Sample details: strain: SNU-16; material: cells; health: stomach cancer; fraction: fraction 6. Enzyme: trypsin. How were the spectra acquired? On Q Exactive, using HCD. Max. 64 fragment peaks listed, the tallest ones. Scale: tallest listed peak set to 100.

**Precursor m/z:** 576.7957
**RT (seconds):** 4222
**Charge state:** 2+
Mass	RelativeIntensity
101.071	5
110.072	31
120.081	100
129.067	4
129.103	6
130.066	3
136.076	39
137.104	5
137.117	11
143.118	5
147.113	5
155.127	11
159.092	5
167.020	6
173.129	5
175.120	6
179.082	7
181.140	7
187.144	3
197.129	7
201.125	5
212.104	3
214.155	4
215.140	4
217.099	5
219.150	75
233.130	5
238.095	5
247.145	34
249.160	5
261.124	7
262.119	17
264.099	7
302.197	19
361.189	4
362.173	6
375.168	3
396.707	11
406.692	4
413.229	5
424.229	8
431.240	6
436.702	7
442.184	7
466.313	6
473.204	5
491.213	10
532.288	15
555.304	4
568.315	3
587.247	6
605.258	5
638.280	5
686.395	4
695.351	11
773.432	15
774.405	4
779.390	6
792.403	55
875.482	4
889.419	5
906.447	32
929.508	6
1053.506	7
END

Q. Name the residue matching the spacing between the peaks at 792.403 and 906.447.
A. With a residue mass of 114.043, asparagine (N) matches the gap of 114.044.

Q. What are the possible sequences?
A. VFNPYTEFK(+8) [confident, 99%]

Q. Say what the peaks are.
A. {"y1": 155.127, "y2": 302.197, "y3": 431.240, "y4": 532.288, "y5": 695.351, "y6": 792.403, "y6²⁺": 396.707, "y7": 906.447, "b2": 247.145, "b3": 361.189, "y1-H2O": 137.117, "y3-H2O": 413.229, "y7-NH3": 889.419, "a2": 219.150, "internal-NP": 212.104, "internal-PY-CO": 233.130, "internal-PY": 261.124, "internal-FN": 262.119, "internal-PYT": 362.173, "internal-NPY": 375.168, "internal-PYTE": 491.213, "internal-PYTEF": 638.280, "imm. F": 120.081, "imm. Y": 136.076}

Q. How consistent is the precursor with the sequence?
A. From the calculated m/z, 576.7944, an error of +2.2 ppm follows.